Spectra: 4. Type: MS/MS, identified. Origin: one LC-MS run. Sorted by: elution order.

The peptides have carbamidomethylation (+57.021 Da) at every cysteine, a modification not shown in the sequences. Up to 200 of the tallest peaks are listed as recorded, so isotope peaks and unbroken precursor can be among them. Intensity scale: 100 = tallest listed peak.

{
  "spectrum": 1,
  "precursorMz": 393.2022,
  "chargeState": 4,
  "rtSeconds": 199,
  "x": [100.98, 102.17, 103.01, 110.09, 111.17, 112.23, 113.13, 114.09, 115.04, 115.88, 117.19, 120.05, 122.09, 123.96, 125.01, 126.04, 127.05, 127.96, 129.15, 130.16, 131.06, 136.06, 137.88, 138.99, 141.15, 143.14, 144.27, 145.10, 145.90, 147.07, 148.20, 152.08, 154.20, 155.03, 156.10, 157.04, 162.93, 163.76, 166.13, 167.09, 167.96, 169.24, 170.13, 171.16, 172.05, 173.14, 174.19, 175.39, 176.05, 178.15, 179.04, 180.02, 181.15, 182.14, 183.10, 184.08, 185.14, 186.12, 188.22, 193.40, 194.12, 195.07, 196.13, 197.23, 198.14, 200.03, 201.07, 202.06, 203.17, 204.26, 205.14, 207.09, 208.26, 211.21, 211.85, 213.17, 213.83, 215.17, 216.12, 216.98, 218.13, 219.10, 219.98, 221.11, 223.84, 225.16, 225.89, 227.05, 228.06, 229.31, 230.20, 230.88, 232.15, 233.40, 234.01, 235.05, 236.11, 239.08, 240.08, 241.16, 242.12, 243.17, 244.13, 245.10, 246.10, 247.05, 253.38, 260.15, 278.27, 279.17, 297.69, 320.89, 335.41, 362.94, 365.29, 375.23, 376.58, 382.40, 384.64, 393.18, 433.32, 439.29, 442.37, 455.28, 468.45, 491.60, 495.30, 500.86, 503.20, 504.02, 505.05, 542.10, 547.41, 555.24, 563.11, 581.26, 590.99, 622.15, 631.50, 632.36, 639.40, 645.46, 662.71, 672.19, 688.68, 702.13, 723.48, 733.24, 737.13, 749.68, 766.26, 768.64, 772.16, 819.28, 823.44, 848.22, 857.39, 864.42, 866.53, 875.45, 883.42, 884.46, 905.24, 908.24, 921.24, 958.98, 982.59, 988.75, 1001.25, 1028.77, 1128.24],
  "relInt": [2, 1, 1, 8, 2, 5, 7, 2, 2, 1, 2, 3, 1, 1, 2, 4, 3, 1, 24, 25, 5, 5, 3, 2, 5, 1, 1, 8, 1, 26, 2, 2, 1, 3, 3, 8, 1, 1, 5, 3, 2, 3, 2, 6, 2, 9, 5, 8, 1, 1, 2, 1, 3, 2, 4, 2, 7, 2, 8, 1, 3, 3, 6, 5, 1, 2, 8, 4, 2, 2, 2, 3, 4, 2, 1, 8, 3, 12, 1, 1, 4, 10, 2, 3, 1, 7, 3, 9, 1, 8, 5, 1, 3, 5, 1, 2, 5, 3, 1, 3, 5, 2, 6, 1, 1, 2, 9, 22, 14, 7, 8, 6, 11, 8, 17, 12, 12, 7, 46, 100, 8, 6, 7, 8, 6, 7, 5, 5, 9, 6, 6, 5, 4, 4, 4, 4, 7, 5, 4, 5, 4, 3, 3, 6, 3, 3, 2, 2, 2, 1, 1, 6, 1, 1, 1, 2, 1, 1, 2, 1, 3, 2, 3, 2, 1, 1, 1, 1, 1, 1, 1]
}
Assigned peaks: 110.09 [Imm-H], 129.15 [y1-H2O], 147.07 [y1], 201.07 [a2], 242.12 [y2-H2O], 260.15 [y2], 384.64 [y6^2], 442.37 [y7^2], 491.60 [y8^2], 503.20 [y4], 631.50 [y5], 883.42 [y7], 884.46 [y7+i], 982.59 [y8]
What it could be:
#1 IDGSNTVDHKNEIK, probability 99%

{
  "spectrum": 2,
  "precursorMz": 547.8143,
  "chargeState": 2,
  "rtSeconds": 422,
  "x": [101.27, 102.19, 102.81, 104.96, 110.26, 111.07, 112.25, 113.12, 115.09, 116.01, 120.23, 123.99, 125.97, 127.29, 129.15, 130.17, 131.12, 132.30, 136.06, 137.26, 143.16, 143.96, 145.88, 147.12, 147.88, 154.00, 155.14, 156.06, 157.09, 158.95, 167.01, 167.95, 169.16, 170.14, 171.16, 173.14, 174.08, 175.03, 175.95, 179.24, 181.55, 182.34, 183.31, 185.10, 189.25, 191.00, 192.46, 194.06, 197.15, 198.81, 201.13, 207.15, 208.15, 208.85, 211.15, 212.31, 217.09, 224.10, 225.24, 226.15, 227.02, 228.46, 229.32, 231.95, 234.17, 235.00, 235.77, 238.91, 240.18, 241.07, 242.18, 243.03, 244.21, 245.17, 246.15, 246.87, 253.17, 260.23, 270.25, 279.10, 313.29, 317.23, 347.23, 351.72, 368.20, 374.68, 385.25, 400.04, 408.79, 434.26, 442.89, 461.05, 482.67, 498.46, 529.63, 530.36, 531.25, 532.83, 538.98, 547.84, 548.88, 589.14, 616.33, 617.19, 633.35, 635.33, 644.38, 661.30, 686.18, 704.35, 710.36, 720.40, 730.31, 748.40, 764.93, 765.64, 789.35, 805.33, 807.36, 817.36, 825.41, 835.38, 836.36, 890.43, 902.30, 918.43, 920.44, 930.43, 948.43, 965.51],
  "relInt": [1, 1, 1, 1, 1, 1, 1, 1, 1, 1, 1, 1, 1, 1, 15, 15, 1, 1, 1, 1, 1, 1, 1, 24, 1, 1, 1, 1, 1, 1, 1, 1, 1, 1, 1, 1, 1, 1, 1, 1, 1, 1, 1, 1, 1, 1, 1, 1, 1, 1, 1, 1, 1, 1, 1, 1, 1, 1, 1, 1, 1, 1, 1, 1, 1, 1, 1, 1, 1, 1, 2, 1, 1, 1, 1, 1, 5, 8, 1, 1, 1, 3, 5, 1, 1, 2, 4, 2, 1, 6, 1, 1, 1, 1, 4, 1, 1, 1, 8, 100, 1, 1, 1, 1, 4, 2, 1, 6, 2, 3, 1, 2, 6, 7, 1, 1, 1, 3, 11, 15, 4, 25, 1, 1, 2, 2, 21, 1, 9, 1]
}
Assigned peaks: 129.15 [y1-H2O], 136.06 [Imm-Y], 147.12 [y1], 253.17 [b2-NH3], 260.23 [y2], 270.25 [b2], 347.23 [y3], 368.20 [b3-NH3], 385.25 [b3], 434.26 [y4], 531.25 [b4-NH3], 538.98 [precursor-H2O^2], 633.35 [a5], 644.38 [b5-NH3], 661.30 [b5], 710.36 [y6], 720.40 [a6], 730.31 [b6-H2O], 748.40 [b6], 807.36 [y7-H2O or a7], 817.36 [b7-H2O], 825.41 [y7], 835.38 [b7], 836.36 [b7+i], 930.43 [b8-H2O], 948.43 [b8]
What it could be:
#1 LRDYISSLK, probability 99%

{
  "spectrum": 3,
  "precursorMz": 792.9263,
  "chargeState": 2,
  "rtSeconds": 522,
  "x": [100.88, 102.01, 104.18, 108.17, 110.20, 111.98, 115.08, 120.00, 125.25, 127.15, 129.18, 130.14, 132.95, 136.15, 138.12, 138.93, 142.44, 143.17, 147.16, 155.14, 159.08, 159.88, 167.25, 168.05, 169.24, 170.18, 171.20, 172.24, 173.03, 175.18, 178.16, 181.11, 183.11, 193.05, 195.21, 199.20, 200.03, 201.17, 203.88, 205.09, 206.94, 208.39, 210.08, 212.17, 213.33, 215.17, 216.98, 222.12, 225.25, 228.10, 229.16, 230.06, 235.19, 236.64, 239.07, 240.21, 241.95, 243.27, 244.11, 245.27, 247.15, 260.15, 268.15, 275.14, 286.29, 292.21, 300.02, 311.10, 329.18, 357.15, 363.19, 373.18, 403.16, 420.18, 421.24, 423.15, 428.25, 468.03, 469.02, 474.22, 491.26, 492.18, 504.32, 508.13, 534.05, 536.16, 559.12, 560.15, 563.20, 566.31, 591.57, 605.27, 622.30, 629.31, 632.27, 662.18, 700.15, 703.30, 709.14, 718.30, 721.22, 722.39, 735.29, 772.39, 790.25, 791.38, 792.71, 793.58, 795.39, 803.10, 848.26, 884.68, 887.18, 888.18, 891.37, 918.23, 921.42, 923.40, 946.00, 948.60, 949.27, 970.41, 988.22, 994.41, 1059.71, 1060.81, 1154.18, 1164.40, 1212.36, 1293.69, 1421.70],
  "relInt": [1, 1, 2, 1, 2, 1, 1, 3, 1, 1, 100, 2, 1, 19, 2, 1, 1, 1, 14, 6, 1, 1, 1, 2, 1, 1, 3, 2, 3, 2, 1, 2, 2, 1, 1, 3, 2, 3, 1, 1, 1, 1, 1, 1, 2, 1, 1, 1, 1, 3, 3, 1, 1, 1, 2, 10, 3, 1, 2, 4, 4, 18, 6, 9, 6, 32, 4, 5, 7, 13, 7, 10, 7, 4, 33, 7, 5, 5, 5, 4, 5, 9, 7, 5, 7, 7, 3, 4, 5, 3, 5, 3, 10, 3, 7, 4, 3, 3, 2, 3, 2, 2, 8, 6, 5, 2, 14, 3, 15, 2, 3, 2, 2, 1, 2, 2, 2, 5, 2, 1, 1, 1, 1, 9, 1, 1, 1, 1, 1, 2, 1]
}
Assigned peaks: 129.18 [y1-H2O], 147.16 [y1], 260.15 [y2], 275.14 [b2-NH3], 292.21 [b2], 373.18 [y3], 403.16 [b3-H2O], 421.24 [b3], 474.22 [b4-H2O], 492.18 [b4], 504.32 [y4], 563.20 [a5], 632.27 [y5], 662.18 [b6], 772.39 [b7-H2O], 790.25 [b7], 791.38 [b7+i], 795.39 [y6], 923.40 [y7], 994.41 [y8]
What it could be:
#1 YKEAVAQYQMIIK, probability 99%

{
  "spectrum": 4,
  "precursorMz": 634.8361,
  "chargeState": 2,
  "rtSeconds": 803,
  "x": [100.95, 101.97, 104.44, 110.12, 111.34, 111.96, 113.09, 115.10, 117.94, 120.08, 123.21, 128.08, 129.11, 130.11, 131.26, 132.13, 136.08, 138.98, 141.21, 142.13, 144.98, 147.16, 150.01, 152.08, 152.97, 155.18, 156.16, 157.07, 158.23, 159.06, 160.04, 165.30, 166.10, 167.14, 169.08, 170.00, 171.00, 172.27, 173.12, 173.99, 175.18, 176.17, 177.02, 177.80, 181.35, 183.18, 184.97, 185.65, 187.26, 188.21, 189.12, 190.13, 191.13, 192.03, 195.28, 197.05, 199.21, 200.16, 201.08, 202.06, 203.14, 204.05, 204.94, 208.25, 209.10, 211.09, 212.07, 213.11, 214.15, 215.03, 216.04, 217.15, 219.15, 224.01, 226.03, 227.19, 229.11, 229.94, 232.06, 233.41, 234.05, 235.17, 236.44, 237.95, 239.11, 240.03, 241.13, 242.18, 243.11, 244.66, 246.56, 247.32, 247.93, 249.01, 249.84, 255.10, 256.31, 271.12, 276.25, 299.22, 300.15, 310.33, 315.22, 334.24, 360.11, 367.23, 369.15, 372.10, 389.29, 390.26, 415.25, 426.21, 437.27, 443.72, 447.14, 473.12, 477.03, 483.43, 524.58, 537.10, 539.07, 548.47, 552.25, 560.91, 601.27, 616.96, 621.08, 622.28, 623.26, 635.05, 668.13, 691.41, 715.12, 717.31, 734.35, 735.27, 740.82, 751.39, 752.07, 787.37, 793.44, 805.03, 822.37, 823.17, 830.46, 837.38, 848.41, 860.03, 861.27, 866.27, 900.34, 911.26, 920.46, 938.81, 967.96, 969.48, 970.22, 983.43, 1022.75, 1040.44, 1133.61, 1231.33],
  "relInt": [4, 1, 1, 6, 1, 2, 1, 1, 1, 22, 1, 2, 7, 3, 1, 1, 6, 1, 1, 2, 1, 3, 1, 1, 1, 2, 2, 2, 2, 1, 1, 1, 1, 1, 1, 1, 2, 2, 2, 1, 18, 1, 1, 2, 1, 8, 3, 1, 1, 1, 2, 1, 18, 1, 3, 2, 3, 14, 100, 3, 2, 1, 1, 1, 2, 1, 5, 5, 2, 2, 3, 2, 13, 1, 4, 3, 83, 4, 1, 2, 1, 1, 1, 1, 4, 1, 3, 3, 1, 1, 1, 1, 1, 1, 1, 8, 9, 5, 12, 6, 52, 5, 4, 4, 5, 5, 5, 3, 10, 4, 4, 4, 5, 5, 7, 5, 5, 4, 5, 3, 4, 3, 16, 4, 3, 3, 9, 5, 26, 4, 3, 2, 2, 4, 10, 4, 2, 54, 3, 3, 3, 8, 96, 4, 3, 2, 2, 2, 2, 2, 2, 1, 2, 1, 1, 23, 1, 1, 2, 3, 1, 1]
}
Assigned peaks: 120.08 [Imm-F], 136.08 [Imm-Y], 175.18 [y1], 201.08 [a2], 229.11 [b2], 276.25 [y2], 300.15 [b3], 389.29 [y3], 390.26 [y3+i], 447.14 [b4], 552.25 [y4], 623.26 [y5], 717.31 [b7], 734.35 [y6-NH3], 735.27 [y6-NH3+i], 751.39 [y6], 822.37 [y7], 823.17 [y7+i], 969.48 [y8], 1040.44 [y9]
What it could be:
#1 DLAFAQAYLTR, probability 99%

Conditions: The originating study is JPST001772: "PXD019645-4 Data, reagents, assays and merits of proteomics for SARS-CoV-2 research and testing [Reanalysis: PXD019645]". Cell lysates digested, fractionated, analysed by LC-MS/MS on an Orbitrap Fusion Lumos. Proteins were digested with trypsin. Instrument of acquisition: Orbitrap Fusion Lumos. Fragment tolerance: 0.5 m/z.